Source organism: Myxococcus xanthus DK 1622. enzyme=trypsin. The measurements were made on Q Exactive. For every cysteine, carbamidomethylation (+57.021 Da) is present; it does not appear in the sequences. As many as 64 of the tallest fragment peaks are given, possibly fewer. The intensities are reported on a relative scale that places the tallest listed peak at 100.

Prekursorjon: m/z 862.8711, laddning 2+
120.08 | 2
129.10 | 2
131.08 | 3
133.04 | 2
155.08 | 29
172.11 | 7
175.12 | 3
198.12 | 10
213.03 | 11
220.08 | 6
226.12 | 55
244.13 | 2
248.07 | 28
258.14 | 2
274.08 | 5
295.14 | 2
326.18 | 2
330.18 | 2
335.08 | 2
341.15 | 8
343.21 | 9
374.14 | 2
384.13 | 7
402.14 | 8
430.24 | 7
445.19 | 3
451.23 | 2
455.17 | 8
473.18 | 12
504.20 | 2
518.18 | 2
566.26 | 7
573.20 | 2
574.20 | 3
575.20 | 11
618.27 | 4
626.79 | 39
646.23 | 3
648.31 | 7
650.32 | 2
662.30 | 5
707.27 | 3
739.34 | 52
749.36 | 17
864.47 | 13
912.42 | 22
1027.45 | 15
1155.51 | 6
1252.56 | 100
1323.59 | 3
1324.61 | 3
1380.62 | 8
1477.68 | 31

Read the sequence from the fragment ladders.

The precursor ion (m/z 862.8711, charge 2+) has a neutral mass of 1723.728 Da.

The y ladder begins at 19.018 (water plus a proton) and is read from the C-terminus:
y1 175.12: +156.10 = R
y3 343.21: +168.09 = a mass that would fit A + P
y4 430.24: +87.03 = S
y6 648.31: +218.07 = a mass that would fit A + M(+15.99), or M + S
y7 749.36: +101.05 = T
y8 912.42: +163.06 = Y
y9 1027.45: +115.03 = D
y10 1155.51: +128.06 = Q
y11 1252.56: +97.05 = P
y12 1323.59: +71.03 = A
y13 1380.62: +57.03 = G
y14 1477.68: +97.06 = P
What is left from the last y ion to MH+: 247.05 = a mass that would fit C(+57.02) + S

b series read N-terminus first; origin at a proton (1.007):
b2 248.07: +247.06 = a mass that would fit C(+57.02) + S
b4 402.14: +154.07 = a mass that would fit G + P
b5 473.18: +71.04 = A

So far the sequence reads (247.06 Da)PGAPQDYT(218.07 Da)S(168.09 Da)R, with masses in place of the unread parts.

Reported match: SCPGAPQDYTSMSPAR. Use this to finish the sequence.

Gap 247.06 -> SC[Carbamidomethyl] (247.063)
Gap 218.07 -> SM (218.073)
Gap 168.09 -> PA (168.090)
The whole peptide comes to 1723.729 Da, against 1723.728 measured.

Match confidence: 99%
Marked peaks:
y1: 175.12
y3: 343.21
y4: 430.24
y6: 648.31
y7: 749.36
y8: 912.42
y9: 1027.45
y10: 1155.51
y11: 1252.56
y11++: 626.79
y12: 1323.59
y12++: 662.30
y13: 1380.62
y14: 1477.68
y14++: 739.34
b2: 248.07
b4: 402.14
b5: 473.18
y3-NH3: 326.18
y11-NH3++: 618.27
b4-H2O: 384.13
b5-H2O: 455.17
a2: 220.08
a5: 445.19
internal-PG: 155.08
internal-PQ-CO: 198.12
internal-PQ: 226.12
internal-PQD: 341.15
internal-PGAPQ: 451.23
internal-PGAPQD: 566.26
imm(C(cam)): 133.04